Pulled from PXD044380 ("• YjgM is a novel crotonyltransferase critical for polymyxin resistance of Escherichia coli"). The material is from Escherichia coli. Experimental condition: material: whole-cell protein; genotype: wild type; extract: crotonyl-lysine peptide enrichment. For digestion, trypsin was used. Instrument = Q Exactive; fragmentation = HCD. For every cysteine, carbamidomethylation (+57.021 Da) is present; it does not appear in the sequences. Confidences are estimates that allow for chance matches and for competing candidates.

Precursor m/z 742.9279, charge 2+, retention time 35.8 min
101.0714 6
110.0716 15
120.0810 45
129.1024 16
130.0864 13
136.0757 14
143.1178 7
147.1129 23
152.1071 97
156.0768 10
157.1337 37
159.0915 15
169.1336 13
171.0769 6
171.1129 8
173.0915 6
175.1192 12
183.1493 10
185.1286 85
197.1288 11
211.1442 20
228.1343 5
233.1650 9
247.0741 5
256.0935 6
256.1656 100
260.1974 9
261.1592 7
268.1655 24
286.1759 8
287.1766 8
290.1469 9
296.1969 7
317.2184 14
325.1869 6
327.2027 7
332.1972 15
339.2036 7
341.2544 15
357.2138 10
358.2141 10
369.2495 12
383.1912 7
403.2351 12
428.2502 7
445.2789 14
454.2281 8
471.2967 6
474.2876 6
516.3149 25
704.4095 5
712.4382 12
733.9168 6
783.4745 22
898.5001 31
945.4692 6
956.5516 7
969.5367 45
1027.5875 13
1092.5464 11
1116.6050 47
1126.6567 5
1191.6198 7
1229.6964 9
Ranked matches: {"LAALFADAK[Crotonyl]AQGIK": "99%"}
Error: +0.9 ppm
Bonds covered: 12 of 13
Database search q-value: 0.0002
Source protein: Isochorismate synthase EntC (entC, P0AEJ3)
Measured neutral mass: 1483.841 Da
Order not fixed by the main ion series: L1-A2
Labelled peaks: 101.0714 immonium Q; 120.0810 immonium F; 129.1024 y1-H2O; 130.0864 y1-NH3; 143.1178 int. GI-CO; 147.1129 y1; 157.1337 a2; 171.1129 int. GI; 185.1286 b2; 233.1650 int. LF-CO; 256.1656 b3; 260.1974 y2; 261.1592 int. LF; 268.1655 int. AK[Crotonyl]; 317.2184 y3; 332.1972 int. ALF; 339.2036 int. AK[Crotonyl]A; 341.2544 a4; 369.2495 b4; 383.1912 int. DAK[Crotonyl]; 403.2351 int. AALF; 428.2502 y4-NH3; 445.2789 y4; 454.2281 int. ADAK[Crotonyl]; 516.3149 b5; 712.4382 y6; 733.9168 precursor-H2O++; 783.4745 y7; 898.5001 y8; 969.5367 b9; 1116.6050 y10; 1229.6964 y11